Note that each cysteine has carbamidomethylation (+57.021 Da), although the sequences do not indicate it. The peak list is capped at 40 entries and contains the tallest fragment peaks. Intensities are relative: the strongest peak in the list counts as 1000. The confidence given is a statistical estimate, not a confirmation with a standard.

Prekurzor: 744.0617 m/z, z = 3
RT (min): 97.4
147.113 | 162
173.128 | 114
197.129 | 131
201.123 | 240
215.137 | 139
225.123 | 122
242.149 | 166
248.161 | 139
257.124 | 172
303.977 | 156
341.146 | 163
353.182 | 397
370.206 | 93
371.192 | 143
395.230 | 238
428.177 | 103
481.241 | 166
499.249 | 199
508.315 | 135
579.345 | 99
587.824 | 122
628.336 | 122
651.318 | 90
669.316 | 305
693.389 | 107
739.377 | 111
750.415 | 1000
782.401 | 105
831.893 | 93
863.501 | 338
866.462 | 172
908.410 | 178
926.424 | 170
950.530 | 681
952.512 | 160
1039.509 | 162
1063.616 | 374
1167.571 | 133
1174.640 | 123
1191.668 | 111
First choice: ELQQPQDSLQLSLGNALFTK
Confidence: 99%
Modified residues: none
Theoretical neutral mass: 2229.1641 Da
Mass error: -0.4 ppm
Share of listed intensity explained: 88%
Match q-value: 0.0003
Source protein: Plasma serine protease inhibitor (SERPINA5, Q9N2I2)
Measured neutral mass: 2229.163 Da
Residues the ladder does not order: E1-Q3, P5-S8
What each peak is: 750.415 [y7], 950.530 [y9], 353.182 [b3-H2O], 1063.616 [y10], 863.501 [y8], 669.316 [internal-PQDSLQ], 201.123 [internal-SL], 395.230 [y3], 499.249 [b4], 908.410 [b8-H2O], 866.462 [y16++], 257.124 [internal-QQ], 926.424 [b8], 481.241 [b4-H2O], 242.149 [internal-LQ], 341.146 [internal-PQD], 147.113 [y1], 1039.509 [b9], 371.192 [b3], 215.137 [a2], 248.161 [y2], 508.315 [y4], 1167.571 [b10], 1174.640 [y11-NH3], 225.123 [b2-H2O], 587.824 [y11-NH3++], 173.128 [internal-SL-CO], 1191.668 [y11], 693.389 [y6], 428.177 [internal-PQDS], 579.345 [y5], 370.206 [internal-LQQ]

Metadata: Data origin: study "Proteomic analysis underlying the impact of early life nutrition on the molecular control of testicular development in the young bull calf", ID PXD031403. Organism: Bos taurus. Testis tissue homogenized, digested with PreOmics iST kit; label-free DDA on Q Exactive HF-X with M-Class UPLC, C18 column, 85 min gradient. The sample: material: testes parenchyma. Proteins were subjected to digestion with trypsin. The spectra were recorded with HCD fragmentation.